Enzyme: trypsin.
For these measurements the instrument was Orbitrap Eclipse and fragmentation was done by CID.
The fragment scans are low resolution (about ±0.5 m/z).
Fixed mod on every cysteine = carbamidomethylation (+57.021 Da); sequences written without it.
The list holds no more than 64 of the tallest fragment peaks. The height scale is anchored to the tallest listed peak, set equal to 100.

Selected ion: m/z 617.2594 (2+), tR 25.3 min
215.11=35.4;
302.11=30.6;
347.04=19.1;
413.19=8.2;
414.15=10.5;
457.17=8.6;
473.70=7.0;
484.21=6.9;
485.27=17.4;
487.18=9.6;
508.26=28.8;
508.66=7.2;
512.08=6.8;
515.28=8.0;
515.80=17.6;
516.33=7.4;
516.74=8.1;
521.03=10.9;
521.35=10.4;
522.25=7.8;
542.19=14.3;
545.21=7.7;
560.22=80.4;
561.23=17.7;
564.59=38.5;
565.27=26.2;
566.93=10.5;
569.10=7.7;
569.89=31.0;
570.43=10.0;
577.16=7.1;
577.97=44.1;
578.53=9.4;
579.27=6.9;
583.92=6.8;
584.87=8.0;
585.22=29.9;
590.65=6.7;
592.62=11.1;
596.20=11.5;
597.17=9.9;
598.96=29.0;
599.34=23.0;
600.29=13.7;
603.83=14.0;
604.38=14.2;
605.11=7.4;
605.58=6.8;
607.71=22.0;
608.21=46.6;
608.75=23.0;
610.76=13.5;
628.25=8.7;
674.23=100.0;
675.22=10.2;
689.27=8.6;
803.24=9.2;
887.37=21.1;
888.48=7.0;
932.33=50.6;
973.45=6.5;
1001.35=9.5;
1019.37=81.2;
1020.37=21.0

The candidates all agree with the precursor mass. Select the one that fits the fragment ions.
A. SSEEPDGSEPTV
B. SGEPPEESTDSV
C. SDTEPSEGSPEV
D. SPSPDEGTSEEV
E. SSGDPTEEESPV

SSGDPTEEESPV, choice E.

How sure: very strong
Peak labels: 215.11 is y2, 302.11 is y3, 347.04 is b4, 413.19 is y4-H2O, 542.19 is y5-H2O, 545.21 is b6, 560.22 is y5, 561.23 is y5 13C, 608.21 is prec-H2O^2, 674.23 is b7, 675.22 is b7 13C, 689.27 is y6, 803.24 is b8, 887.37 is y8, 888.48 is y8 13C, 932.33 is b9, 1001.35 is b10-H2O, 1019.37 is b10, 1020.37 is b10 13C